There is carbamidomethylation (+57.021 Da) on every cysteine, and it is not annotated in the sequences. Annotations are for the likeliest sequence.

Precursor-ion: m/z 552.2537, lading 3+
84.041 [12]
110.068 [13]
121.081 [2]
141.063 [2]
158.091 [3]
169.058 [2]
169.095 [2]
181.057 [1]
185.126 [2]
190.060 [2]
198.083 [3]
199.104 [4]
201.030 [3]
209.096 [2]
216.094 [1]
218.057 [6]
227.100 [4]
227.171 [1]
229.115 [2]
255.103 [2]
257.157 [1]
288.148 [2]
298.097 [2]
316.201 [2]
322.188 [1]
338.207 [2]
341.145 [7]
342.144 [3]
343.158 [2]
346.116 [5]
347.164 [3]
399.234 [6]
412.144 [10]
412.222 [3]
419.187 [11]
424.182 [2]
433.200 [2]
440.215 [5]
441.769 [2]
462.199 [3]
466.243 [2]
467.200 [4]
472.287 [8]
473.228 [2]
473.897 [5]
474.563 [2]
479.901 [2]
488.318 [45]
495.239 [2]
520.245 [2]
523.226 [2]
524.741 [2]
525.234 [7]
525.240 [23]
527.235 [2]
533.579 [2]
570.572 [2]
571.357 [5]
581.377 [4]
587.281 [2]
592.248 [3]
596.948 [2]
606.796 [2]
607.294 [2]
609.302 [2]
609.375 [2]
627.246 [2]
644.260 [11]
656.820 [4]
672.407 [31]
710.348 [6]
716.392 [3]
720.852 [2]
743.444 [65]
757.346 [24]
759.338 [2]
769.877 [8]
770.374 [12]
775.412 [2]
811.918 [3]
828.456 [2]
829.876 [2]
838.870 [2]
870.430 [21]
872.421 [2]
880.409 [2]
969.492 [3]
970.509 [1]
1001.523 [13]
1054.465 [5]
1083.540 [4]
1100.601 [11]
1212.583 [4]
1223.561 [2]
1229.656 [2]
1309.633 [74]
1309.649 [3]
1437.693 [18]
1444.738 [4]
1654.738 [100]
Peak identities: 347.164 [y3], 644.260 [y5], 757.346 [y6], 870.430 [y7], 969.492 [y8], 1083.540 [y9], 1212.583 [y10], 606.796 [y10²⁺], 1309.633 [y11], 1437.693 [y12], 479.901 [y12³⁺], 218.057 [b2], 346.116 [b3], 158.091 [y1-NH3], 467.200 [y4-NH3], 710.348 [y12-H2O²⁺], 880.409 [b8-H2O], 1654.738 [precursor], 341.145 [internal PEN], 440.215 [internal PENV], 607.294 [y10²⁺ M+1]
Suggested sequence: GCQPENVILCHGDR
Confidence: almost certain
Modifications: only the fixed ones
Mass error: +2.5 ppm
Explained intensity: 41%
Backbone bonds with an ion: 9 of 13
Source protein: mRNA 3'-end processing factor (CSP5_0443, A0A1N5T3N1)
Residues whose order the peaks leave open: G1-C2, C10-H11, G12-R14

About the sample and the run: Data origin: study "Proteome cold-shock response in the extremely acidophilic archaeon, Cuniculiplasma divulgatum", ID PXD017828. Taxon: Cuniculiplasma divulgatum. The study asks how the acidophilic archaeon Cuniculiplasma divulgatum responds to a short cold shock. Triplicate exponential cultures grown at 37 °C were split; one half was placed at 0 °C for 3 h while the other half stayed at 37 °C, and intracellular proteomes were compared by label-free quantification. Sample details: strain: S5 (JCM 30642T); material: cells; medium: modified DSMZ medium 88. Digest: trypsin.